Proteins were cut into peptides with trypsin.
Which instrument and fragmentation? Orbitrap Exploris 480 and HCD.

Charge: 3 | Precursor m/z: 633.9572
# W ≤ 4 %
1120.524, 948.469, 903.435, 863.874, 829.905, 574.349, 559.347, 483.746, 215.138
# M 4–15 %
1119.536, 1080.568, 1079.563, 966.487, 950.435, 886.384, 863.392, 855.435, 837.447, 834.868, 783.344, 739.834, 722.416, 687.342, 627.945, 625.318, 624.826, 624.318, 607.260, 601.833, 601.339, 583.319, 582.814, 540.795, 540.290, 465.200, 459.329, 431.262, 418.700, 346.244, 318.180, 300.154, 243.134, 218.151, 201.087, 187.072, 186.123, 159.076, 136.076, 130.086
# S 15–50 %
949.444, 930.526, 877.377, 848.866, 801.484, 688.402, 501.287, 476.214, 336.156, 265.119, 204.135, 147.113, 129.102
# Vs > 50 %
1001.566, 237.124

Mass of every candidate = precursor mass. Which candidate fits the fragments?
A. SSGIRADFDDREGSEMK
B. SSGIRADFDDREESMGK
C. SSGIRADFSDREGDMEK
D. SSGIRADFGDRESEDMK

B = SSGIRADFDDREESMGK.

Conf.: very strong, 99%
Fragment assignments:
* 147.113 = y1 +K
* 204.135 = y2 +G
* 418.700 = y7++
* 476.214 = y8++ +D
* 607.260 = y10++ +FD
* 863.392 = y15++
* 687.342 = b7
* 949.444 = b9 +FD
* 739.834 = b13++
* 783.344 = b14++ +S
* 848.866 = b15++ +M
* 877.377 = b16++ +G
* 129.102 = y1-H2O
* 130.086 = y1-NH3
* 186.123 = y2-H2O
* 627.945 = precursor-H2O+++
* 950.435 = precursor++
Probable second peptide in the scan: TYAEINDLKAK, charge 2, m/z 633.34; its peaks: y2 218.151, b2 265.119, b3 336.156, y3 346.244, y4 459.329, b4 465.200, y6 688.402, y7 801.484, y8 930.526, y9 1001.566